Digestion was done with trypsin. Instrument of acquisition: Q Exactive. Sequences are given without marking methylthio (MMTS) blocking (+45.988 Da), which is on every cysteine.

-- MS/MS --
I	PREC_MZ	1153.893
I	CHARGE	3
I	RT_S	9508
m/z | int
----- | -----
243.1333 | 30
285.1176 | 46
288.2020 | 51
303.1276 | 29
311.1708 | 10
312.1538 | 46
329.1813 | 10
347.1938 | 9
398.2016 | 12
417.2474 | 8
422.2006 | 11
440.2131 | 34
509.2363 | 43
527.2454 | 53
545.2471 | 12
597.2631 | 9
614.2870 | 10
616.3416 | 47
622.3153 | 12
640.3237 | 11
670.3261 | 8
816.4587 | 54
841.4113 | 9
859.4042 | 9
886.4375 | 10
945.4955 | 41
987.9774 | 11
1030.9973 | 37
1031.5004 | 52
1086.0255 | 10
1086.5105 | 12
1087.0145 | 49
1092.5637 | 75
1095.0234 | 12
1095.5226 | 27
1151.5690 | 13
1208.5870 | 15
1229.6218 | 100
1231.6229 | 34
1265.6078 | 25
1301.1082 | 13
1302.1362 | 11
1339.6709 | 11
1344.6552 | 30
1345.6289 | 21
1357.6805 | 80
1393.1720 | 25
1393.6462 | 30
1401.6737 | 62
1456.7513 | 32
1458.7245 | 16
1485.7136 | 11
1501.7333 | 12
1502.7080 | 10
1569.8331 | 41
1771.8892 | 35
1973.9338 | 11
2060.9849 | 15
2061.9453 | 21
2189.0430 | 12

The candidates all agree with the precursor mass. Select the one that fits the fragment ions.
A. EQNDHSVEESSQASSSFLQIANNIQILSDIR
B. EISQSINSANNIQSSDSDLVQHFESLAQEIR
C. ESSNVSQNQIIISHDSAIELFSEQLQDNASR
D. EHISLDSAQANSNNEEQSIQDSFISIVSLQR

Candidate B, EISQSINSANNIQSSDSDLVQHFESLAQEIR.

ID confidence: 99%
Labelled peaks: b2 243.13; int. SQS-H2O 285.12; y2 288.20; int. SQS 303.13; int. ISQ-H2O 311.17; b3-H2O 312.15; int. ISQ 329.18; y3 417.25; b4-H2O 440.21; b5-H2O 527.25; y5 616.34; b6-H2O 640.32; y7 816.46; b8-H2O 841.41; b8 859.40; y8 945.50; y18++ 1031.00; y18++ isotope 1031.50; y19-H2O++ 1086.03; y19-NH3++ 1086.51; y9 1092.56; y19++ 1095.02; y19++ isotope 1095.52; y20++ 1151.57; y21++ 1208.59; y10 1229.62; y22++ 1265.61; y11-H2O 1339.67; y24++ 1344.66; y11 1357.68; y25++ 1401.67; y12 1456.75; y27++ 1501.73; y13 1569.83; y15 1771.89; y17 1973.93; y18 2060.98; y19 2189.04